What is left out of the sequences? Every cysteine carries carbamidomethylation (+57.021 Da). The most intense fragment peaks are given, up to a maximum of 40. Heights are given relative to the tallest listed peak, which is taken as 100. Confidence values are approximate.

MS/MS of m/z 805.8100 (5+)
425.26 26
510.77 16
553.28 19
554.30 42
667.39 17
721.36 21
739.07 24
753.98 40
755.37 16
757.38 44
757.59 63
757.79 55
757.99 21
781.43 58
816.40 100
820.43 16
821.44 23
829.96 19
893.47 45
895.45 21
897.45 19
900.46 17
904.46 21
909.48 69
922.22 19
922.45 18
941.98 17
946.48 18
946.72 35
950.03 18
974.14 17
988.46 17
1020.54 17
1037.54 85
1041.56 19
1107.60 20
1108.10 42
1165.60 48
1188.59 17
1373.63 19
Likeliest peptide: EIPASQLSHVSESVNNSIFHQIAEQLQQQNLEHLR as its M+1 isotope (doubtful, 15%); else EIPASQLSHVSESVN[Deamidated]NSIFHQIAEQLQQQNLEHLR (doubtful, 10%); else EIPASQLSHVSESVNN[Deamidated]SIFHQIAEQLQQQNLEHLR (doubtful, 10%); else EIPASQLSHVSESVNNSIFHQ[Deamidated]IAEQLQQQNLEHLR (doubtful, 5%)
What each peak is, assuming the first:
425.26  y3
554.30  y4
667.39  y5
781.43  y6
909.48  y7
1037.54  y8
1165.60  y9
1020.54  y8-NH3
510.77  y8-NH3++
946.48  b9-NH3

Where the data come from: Source species: Homo sapiens. Digestion of the proteins employed trypsin. MS2 fragmentation method: HCD.